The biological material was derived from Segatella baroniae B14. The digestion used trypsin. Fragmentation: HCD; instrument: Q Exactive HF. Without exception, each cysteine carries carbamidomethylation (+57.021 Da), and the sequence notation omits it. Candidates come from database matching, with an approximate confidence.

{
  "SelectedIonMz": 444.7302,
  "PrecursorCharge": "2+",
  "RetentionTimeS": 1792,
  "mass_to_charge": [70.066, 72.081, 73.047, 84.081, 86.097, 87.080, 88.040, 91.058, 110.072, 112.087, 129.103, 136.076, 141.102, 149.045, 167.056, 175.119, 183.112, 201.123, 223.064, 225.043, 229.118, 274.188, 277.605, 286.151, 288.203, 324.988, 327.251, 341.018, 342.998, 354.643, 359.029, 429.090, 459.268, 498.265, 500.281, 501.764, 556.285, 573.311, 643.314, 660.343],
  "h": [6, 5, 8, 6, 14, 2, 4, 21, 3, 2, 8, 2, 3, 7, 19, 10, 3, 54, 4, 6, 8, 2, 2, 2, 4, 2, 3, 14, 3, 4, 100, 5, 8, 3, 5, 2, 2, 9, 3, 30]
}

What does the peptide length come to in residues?
8 residues long.

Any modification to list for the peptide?
No.

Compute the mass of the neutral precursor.
887.446 Da, obtained as 2 × (m/z − 1.00728).

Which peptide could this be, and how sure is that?
DLSNGQVR (99%)

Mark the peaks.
[(201.123, "a2"), (660.343, "y6"), (86.097, "immonium L/I"), (175.119, "y1"), (573.311, "y5"), (459.268, "y4"), (229.118, "b2"), (72.081, "immonium V"), (88.040, "a1"), (643.314, "y6-NH3"), (274.188, "y2"), (556.285, "y5-NH3"), (112.087, "immonium R-NH3")]

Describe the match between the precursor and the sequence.
The mass error is -0.3 ppm, as the calculated m/z is 444.7303.

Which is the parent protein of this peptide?
DUF2264 domain-containing protein (PBR_1257, D8DTK6), residues 276 to 283.